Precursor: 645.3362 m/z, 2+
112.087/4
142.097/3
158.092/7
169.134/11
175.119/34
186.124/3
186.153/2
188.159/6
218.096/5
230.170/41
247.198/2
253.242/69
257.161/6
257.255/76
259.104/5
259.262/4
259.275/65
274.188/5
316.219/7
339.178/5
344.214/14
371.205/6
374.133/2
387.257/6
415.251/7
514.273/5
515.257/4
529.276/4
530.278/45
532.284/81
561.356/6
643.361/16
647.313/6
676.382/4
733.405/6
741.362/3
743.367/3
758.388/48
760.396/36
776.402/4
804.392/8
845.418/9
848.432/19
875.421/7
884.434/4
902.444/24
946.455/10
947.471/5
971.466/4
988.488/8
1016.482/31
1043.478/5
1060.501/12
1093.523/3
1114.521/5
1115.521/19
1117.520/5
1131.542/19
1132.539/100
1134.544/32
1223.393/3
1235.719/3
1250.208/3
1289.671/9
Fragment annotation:
  112.087 immonium R-NH3
  158.092 y1-NH3
  175.119 y1
  230.170 cleaved tag
  257.161 y2-NH3
  259.104 internal SGN
  274.188 y2
  316.219 a1
  344.214 b1
  371.205 y3-NH3
  374.133 internal DSGN
  387.257 a2
  415.251 b2
  514.273 y5-H2O
  515.257 y5-NH3
  530.278 b3
  532.284 y5
  643.361 b4
  647.313 y6
  741.362 b5-NH3
  743.367 y7-NH3
  758.388 b5
  760.396 y7
  845.418 b6
  875.421 y8
  884.434 b7-H2O
  902.444 b7
  946.455 y9
  988.488 a8
  1016.482 b8
  1289.671 prec
Proposed sequence: (tmt)-NADLDSGNVR
Probability: 0.50
Not ruled out: (tmt)-NADIDSGNVR, probability 0.50
These differ only by I and L, which have the same mass.
Neutral mass: 1288.658 Da

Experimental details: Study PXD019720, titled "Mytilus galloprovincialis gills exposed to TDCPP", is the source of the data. Sample origin: Mytilus galloprovincialis. The sample: run type: fraction series; material: gills; mixed conditions: control, solvent control (acetone) and TDCPP 10 µg/L at 7 and 28 days; extract: high pH reversed-phase peptide fraction; fraction: fraction 1. The proteins had been digested by trypsin. Data acquired on LTQ Orbitrap Elite.